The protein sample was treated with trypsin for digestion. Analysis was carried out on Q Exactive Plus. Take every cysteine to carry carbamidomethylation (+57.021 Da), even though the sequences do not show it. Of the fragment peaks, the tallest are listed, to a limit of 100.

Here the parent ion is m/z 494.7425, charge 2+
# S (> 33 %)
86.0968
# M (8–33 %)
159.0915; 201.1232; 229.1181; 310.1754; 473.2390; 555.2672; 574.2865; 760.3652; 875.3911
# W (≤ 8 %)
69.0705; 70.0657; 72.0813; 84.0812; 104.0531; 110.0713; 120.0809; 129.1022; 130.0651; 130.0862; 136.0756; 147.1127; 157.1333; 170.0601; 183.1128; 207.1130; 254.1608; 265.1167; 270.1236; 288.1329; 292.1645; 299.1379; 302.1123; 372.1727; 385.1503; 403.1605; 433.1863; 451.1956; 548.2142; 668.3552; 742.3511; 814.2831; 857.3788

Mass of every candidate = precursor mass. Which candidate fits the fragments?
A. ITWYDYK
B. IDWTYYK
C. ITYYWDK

Best fit: B

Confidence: confident
Ion assignments: 84.0812 K-NH3 immonium, 86.0968 L/I immonium, 129.1022 y1-H2O, 130.0862 y1-NH3, 136.0756 Y immonium, 147.1127 y1, 159.0915 W immonium, 201.1232 a2, 229.1181 b2, 265.1167 int(TY), 270.1236 int(WT-H2O), 288.1329 int(WT), 292.1645 y2-H2O, 302.1123 int(DW), 310.1754 y2, 372.1727 y5-NH3++, 385.1503 int(DWT-H2O), 403.1605 int(DWT), 433.1863 int(WTY-H2O), 451.1956 int(WTY), 473.2390 y3, 574.2865 y4, 742.3511 y5-H2O, 760.3652 y5, 857.3788 y6-H2O, 875.3911 y6